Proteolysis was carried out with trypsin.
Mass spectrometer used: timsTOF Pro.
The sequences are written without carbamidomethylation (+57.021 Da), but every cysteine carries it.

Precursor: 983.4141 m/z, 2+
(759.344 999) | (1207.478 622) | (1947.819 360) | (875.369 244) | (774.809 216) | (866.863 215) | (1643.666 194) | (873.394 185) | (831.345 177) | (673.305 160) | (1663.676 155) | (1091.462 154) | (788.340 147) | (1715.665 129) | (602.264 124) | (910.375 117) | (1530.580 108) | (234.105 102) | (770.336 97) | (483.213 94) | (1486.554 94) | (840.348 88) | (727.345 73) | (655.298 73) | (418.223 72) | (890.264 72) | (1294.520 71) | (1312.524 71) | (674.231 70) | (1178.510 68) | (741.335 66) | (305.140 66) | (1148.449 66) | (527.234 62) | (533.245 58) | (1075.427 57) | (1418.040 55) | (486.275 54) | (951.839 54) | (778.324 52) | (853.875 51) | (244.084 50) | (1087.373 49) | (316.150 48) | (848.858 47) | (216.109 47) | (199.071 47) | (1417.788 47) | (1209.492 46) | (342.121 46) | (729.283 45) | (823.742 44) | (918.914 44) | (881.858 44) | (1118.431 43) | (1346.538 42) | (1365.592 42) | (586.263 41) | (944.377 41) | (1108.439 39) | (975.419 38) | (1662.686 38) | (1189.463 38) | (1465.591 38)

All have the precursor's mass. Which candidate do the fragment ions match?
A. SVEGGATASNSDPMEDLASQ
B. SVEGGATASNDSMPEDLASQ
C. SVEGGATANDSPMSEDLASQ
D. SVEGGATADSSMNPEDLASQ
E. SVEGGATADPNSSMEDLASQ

The answer is D, SVEGGATADSSMNPEDLASQ.

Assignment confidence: firm
Identified fragments: 234.105 -> y2, 305.140 -> y3, 316.150 -> b3, 418.223 -> y4, 483.213 -> b6-H2O, 533.245 -> y5, 602.264 -> b7, 655.298 -> b8-H2O, 673.305 -> b8, 741.335 -> y7-H2O, 759.344 -> y7, 770.336 -> b9-H2O, 788.340 -> b9, 873.394 -> y8, 875.369 -> b10, 944.377 -> b11-H2O, 1075.427 -> b12-H2O, 1091.462 -> y10, 1178.510 -> y11, 1189.463 -> b13-H2O, 1207.478 -> b13, 1346.538 -> y13-H2O, 1465.591 -> y14, 1530.580 -> b16-H2O, 1643.666 -> b17-H2O, 1715.665 -> b18-NH3